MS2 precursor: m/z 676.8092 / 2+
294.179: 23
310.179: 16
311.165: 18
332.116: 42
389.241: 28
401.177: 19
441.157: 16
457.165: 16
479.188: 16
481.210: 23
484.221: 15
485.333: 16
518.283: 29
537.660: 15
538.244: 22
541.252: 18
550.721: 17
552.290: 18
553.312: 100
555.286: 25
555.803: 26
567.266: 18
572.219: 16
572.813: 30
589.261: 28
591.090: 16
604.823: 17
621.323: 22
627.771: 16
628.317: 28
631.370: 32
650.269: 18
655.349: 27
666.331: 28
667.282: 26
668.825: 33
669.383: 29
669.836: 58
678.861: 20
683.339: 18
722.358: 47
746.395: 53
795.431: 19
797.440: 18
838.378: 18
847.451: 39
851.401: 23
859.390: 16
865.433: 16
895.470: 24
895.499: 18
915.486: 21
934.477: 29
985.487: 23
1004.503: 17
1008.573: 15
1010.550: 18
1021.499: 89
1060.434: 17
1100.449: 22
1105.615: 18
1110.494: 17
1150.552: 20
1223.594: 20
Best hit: SDESSTDLEELK (prob. 99%)
Mods: none
Error: +3.5 ppm
Intensity explained: 15%
Bond coverage: 7 of 11
Source protein: Protein spire homolog 1 (SPIRE1, Q08AE8)
Species: Homo sapiens
Observed mass: 1351.604 Da
Order not fixed by the main ion series: S1-D2, E3-S4, E10-K12
Annotated peaks:
294.179: 23 ?
310.179: 16 ?
311.165: 18 ?
332.116: 42 ?
389.241: 28 y_3
401.177: 19 ?
441.157: 16 ?
457.165: 16 ?
479.188: 16 ?
481.210: 23 ?
484.221: 15 ?
485.333: 16 ?
518.283: 29 y_4
537.660: 15 ?
538.244: 22 ?
541.252: 18 ?
550.721: 17 ?
552.290: 18 ?
553.312: 100 ?
555.286: 25 ?
555.803: 26 ?
567.266: 18 y_10-NH3++
572.219: 16 ?
572.813: 30 ?
589.261: 28 ?
591.090: 16 ?
604.823: 17 ?
621.323: 22 ?
627.771: 16 ?
628.317: 28 ?
631.370: 32 y_5
650.269: 18 ?
655.349: 27 ?
666.331: 28 ?
667.282: 26 ?
668.825: 33 ?
669.383: 29 ?
669.836: 58 ?
678.861: 20 ?
683.339: 18 ?
722.358: 47 ?
746.395: 53 y_6
795.431: 19 ?
797.440: 18 ?
838.378: 18 ?
847.451: 39 y_7
851.401: 23 ?
859.390: 16 ?
865.433: 16 ?
895.470: 24 ?
895.499: 18 ?
915.486: 21 ?
934.477: 29 y_8
985.487: 23 ?
1004.503: 17 ?
1008.573: 15 ?
1010.550: 18 ?
1021.499: 89 ?
1060.434: 17 ?
1100.449: 22 ?
1105.615: 18 ?
1110.494: 17 ?
1150.552: 20 y_10
1223.594: 20 ?

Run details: The sample comes from Homo sapiens. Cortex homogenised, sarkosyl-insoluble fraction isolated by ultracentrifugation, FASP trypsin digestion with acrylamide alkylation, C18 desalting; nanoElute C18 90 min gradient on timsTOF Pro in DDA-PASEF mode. Digestion protease: trypsin. The instrument was timsTOF Pro.